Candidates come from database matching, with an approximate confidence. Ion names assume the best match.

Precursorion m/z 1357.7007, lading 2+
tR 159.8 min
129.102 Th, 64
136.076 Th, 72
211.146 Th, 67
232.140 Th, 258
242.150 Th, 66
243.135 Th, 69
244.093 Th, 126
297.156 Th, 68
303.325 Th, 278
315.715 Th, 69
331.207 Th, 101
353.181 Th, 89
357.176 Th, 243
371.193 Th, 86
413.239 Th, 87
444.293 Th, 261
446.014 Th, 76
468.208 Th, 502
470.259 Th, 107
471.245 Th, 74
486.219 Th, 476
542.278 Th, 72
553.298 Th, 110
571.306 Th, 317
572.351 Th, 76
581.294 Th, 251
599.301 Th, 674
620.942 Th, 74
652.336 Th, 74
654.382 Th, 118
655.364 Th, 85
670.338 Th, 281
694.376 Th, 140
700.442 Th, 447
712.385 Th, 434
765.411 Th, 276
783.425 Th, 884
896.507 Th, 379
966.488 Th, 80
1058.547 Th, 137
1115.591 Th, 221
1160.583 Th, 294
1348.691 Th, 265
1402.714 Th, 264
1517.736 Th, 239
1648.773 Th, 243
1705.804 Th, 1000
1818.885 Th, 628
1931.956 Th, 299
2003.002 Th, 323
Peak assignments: none made
What it could be: no confident match
Neutral mass: 2713.387 Da

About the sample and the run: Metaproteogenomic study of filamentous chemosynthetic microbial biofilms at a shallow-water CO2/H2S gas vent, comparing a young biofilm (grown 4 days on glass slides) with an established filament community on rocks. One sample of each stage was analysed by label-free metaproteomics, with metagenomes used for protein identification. Recorded for this sample: organism: microbial mat metagenome (Epsilon- and Gammaproteobacteria); material: filamentous microbial biofilm; setting: shallow-water marine gas vent, about 3 m depth; extract: total protein, Laemmli buffer and urea, in-gel trypsin digest; method: label-free nanoLC-MS/MS, C18, Q Exactive HF, data-dependent acquisition. The protease here was trypsin.